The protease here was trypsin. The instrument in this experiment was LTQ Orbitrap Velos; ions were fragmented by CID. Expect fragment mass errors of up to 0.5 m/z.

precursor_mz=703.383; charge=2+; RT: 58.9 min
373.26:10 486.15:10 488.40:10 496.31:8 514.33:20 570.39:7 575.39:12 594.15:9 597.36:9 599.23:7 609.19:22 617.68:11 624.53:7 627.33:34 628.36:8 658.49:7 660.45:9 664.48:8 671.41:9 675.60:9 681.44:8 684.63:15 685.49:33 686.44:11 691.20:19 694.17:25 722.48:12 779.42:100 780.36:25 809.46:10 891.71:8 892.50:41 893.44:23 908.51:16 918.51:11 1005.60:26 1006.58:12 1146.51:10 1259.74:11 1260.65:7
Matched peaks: 373.26 [y3 or a4] | 488.40 [y4] | 496.31 [b5-H2O] | 514.33 [b5] | 575.39 [y5] | 627.33 [b6] | 628.36 [b6 iso1] | 722.48 [y6] | 779.42 [y7] | 780.36 [y7 iso1] | 892.50 [y8] | 893.44 [y8 iso1] | 918.51 [b9] | 1005.60 [y9] | 1006.58 [y9 iso1] | 1146.51 [b11] | 1259.74 [b12] | 1260.65 [b12 iso1]
Candidate sequences:
#1 ATDILLGM(ox)SDIIK | confident
Formula: C61H108N14O21S | Monoisotopic mass: 1404.7534 Da | Share of listed intensity explained: 59% | Backbone bonds with an ion: 8 of 12 | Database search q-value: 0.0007 | Observed mass: 1404.751 Da | Residues the ladder does not order: A1-I4, D10-I11